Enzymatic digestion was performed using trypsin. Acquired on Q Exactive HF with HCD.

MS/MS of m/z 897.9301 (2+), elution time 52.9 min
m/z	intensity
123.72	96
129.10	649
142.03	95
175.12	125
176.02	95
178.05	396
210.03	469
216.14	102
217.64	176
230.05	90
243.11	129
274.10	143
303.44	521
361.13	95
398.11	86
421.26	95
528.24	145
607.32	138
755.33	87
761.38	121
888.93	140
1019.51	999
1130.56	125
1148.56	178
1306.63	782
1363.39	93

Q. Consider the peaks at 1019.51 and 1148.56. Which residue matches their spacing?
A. For a gap of 129.05, the match is glutamate (E), with residue mass 129.04.

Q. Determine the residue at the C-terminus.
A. The residue is arginine (R).

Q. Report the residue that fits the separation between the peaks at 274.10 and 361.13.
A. The step is 87.03; serine (S) has residue mass 87.03 and matches it.

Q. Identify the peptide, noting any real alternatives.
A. SADSKGTEPLSDADFVR
P(correct): 99%

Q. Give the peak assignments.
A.
m/z 175.12: y1
m/z 216.14: int(SK)
m/z 274.10: b3
m/z 361.13: b4
m/z 421.26: y3
m/z 528.24: b6-H2O
m/z 607.32: y5
m/z 761.38: y14^2
m/z 888.93: precursor-H2O^2
m/z 1019.51: y9
m/z 1130.56: y10-H2O
m/z 1148.56: y10
m/z 1306.63: y12

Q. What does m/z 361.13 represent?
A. That peak, m/z 361.13, is b4: the first 4 residues (SADS), charge 1+.

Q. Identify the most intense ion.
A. The peak at m/z 1019.51 belongs to y9, i.e. the last 9 residues (PLSDADFVR), charge 1+.

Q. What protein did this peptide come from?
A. Male-specific lethal 1 (Dvir\msl-1, B4LSK2), residues 866 to 882.